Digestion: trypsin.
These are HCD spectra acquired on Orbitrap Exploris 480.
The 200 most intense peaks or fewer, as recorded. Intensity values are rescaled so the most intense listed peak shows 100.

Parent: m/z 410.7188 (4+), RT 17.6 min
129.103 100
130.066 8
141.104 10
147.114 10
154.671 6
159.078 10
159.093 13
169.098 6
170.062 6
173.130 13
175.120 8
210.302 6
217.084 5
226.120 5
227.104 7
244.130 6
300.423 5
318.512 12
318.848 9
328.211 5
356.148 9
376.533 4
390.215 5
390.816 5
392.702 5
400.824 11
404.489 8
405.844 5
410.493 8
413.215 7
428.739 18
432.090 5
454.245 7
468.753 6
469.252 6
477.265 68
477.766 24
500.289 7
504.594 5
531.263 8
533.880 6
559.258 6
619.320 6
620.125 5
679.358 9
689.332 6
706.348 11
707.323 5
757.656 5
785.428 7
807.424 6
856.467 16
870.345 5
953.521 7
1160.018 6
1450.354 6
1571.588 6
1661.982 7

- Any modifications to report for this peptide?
  Nope.

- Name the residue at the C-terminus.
  Lysine, K.

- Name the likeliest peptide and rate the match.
    KDEWKPAERPQQK | very high

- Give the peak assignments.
  - y1-18, 129.103
- int. PA-28, 141.104
- y1, 147.114
- immonium W, 159.093
- int. PA, 169.098
- b2-18, 226.120
- b2-17, 227.104
- b2, 244.130
- y8^3, 318.512
- y8^3 13C, 318.848
- b3-17, 356.148
- b6^2, 392.702
- b10^3, 413.215
- y7^2, 428.739
- int. PAER, 454.245
- y8-17^2, 468.753
- y8-17^2 13C, 469.252
- y8^2, 477.265
- y8^2 13C, 477.766
- y4, 500.289
- y12^3, 504.594
- b4, 559.258
- b10^2, 619.320
- int. PAERPQ, 679.358
- y6, 785.428
- y7, 856.467
- y8, 953.521

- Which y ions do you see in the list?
  y1, y4, y6, y7, y8 and y12.

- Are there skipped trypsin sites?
  1 missed, following K1.

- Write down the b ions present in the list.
  b2, b4, b6 and b10.